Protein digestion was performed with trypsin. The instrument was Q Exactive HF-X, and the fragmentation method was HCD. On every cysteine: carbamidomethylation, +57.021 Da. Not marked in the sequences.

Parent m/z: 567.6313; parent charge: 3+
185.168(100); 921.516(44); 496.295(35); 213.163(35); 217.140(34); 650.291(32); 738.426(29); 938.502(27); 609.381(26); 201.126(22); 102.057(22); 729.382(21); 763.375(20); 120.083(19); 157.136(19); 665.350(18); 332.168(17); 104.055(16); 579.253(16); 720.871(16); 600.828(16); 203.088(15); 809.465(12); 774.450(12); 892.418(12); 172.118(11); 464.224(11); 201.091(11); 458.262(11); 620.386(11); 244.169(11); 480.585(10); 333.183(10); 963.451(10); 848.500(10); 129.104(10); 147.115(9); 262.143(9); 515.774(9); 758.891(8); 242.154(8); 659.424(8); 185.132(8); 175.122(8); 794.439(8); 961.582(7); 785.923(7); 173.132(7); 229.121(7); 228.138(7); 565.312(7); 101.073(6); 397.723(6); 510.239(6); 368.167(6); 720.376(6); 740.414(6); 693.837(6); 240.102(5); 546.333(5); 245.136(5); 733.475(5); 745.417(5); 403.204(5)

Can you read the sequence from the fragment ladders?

Taking the precursor at m/z 567.6313 with its charge of 3+, we get a neutral mass of 1699.872 Da.

y series, read from the C-terminus, starting from water plus a proton (19.018):
y1 147.115: +128.097 = K
y2 262.143: +115.028 = D
y3 333.183: +71.040 = A
y4 464.224: +131.041 = M
y5 579.253: +115.029 = D
y6 650.291: +71.038 = A
y7 763.375: +113.084 = L/I
y8 892.418: +129.043 = E
y9 963.451: +71.033 = A
MH+ exceeds the last y ion by 737.43, corresponding to an unresolved gap

Start at 1.007 (a proton) and follow the b series from the N-terminus:
b ion 496.295: +495.288 = an unresolved gap
b ion 609.381: +113.086 = L/I
b ion 738.426: +129.045 = E
b ion 809.465: +71.039 = A
b ion 938.502: +129.037 = E

The steps fix [495.288]LEAELADMADK, where a mass stands for residues that they leave open. Each L may be isoleucine.

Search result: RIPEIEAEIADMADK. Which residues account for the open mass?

RIPE weighs 495.281, for the gap of 495.288.
Total: 1699.845 Da calculated, 1699.872 Da from the precursor.

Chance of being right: 0.99
Ion assignments:
  102.057 imm. E
  104.055 imm. M
  129.104 y1-H2O
  147.115 y1
  175.122 b3-H2O(2+)
  262.143 y2
  333.183 y3
  464.224 y4
  496.295 b4
  579.253 y5
  609.381 b5
  650.291 y6
  720.376 b13(2+)
  738.426 b6
  763.375 y7
  809.465 b7
  892.418 y8
  938.502 b8
  963.451 y9
Further peaks fit a co-eluting peptide: IVEQGNVLDIFTKPK, 3+, precursor 567.67. Ions: b2 213.163, y2 244.169, y5 620.386, y6 733.475, y7 848.500, y8 961.582